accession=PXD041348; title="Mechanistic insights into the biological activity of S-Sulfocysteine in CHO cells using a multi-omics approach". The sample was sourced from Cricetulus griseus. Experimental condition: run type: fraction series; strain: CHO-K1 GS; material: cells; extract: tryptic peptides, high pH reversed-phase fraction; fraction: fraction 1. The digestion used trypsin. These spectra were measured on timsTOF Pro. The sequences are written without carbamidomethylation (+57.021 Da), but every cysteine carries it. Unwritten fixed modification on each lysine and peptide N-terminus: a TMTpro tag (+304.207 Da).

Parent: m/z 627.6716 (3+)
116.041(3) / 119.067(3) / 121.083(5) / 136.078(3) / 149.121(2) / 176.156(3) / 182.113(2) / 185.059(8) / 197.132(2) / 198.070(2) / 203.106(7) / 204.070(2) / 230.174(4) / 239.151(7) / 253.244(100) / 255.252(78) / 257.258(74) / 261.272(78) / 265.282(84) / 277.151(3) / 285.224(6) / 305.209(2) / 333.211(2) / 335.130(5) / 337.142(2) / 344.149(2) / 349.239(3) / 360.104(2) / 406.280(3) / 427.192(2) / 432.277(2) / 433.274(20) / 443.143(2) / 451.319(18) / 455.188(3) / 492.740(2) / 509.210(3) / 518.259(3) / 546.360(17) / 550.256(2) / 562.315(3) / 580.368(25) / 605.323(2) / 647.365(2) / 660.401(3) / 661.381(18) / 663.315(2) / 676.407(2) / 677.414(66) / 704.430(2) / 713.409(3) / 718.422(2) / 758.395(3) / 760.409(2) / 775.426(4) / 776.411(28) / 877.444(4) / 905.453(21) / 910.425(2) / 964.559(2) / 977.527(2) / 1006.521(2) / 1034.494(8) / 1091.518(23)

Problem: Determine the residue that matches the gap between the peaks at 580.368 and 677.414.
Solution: The step is 97.046; proline (P) has residue mass 97.053 and matches it.

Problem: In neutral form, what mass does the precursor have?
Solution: 1879.993 Da, the result of (m/z minus 1.00728) times 3.

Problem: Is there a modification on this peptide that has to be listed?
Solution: No modifications to list.

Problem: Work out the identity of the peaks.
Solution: y1 451.319, y2 580.368, y3 677.414, b1 433.274, b2 546.360, b3 661.381, b4 776.411, b5 905.453, b6 1034.494, b7 1091.518, b4-H2O 758.395, internal DDE 360.104

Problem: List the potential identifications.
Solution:
* QLDDEEGLPEK (confidence 99%)

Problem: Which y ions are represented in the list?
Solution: y1, y2 and y3.